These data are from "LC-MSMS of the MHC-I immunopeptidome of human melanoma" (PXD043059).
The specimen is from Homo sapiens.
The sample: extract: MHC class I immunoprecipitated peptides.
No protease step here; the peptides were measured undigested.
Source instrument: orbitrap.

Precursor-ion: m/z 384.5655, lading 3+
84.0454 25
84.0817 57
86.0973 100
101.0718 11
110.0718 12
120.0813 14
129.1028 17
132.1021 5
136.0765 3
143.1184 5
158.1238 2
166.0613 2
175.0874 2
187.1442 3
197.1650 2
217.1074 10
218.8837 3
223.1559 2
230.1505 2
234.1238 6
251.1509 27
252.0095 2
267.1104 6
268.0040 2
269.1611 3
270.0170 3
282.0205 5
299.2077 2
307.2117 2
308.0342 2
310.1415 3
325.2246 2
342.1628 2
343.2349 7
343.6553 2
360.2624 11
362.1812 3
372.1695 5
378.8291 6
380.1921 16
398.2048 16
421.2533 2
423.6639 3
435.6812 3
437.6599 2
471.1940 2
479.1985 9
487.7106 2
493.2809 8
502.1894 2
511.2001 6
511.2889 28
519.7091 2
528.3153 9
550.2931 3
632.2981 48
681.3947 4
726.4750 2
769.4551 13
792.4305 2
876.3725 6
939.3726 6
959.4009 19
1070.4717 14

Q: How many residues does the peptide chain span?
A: The peptide is 10 residues long.

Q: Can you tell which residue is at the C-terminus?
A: The residue is leucine or isoleucine (L/I).

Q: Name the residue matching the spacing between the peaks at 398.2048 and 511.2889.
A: The observed gap, 113.0841, agrees with the residue mass of leucine or isoleucine (L/I), 113.0841.

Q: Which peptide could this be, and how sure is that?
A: KTIQGILHEI
Match probability: 98%

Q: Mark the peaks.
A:
ion	m/z
imm L/I	86.0973
imm K-NH3	84.0817
y4+	511.2889
imm E-H2O	84.0454
y3+	398.2048
y3-H2O+	380.1921
imm H	110.0718
imm Q	101.0718
b5+	528.3153
y4-H2O+	493.2809
b3+	343.2349
y1+	132.1021
y6+	681.3947
b3-H2O+	325.2246
y7-NH3+	792.4305
b2+	230.1505

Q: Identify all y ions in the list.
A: y1, y3, y4 and y6.

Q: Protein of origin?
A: Lysosomal-trafficking regulator (LYST, Q99698), residues 1799 to 1808.

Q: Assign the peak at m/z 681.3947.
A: m/z 681.3947 is y6+: the last 6 residues (GILHEI), charge 1+.

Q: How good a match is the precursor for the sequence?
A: From the calculated m/z, 384.5643, an error of +3.2 ppm follows.